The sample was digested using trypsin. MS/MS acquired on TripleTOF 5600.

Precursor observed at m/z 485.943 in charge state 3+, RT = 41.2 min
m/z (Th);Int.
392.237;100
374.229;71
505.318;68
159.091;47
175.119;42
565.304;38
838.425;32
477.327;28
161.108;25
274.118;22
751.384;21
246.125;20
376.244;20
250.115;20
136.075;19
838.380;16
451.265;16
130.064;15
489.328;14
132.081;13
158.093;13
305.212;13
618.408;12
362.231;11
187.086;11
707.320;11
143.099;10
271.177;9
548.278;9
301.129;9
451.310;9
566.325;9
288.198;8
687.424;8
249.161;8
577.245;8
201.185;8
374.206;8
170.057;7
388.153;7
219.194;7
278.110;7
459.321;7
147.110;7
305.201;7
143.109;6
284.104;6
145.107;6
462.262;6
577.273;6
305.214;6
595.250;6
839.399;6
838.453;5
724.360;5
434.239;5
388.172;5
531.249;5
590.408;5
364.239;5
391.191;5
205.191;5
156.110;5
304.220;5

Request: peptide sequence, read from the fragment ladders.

The precursor, m/z 485.943 with charge state 3+, has neutral mass 1454.807 Da.

y series, read from the C-terminus, starting from water plus a proton (19.018):
y1 175.119: +156.101 = R
y2 288.198: +113.079 = L/I
y3 451.265: +163.067 = Y
y4 565.304: +114.039 = N
y5 751.384: +186.080 = W
y6 838.425: +87.041 = S
Delta mass, final y ion to intact peptide (MH+): 617.39 = a gap, left open

From a start of one proton (1.007), the b ions read from the N-terminal end:
b1 392.237: +391.230 = S with the terminal +304.21
b2 505.318: +113.081 = L/I
b3 618.408: +113.090 = L/I

This spectrum was matched to [+304.2054]-SLISWNYLR, which has a computed mass of 1454.819 Da. The masses do not tell L from I, so that choice is not read from the ladders.

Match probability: 0.99
Peaks accounted for: imm(Y) at 136.075, y1-NH3+ at 158.093, imm(W) at 159.091, y1+ at 175.119, y2-NH3+ at 271.177, y2+ at 288.198, whole tag at 305.212, b1+ at 392.237, y3-NH3+ at 434.239, y3+ at 451.265, a2+ at 477.327, b2+ at 505.318, y4-NH3+ at 548.278, y4+ at 565.304, WNYL internal at 577.273, a3+ at 590.408, b3+ at 618.408, b4-H2O+ at 687.424, y5+ at 751.384, y6+ at 838.425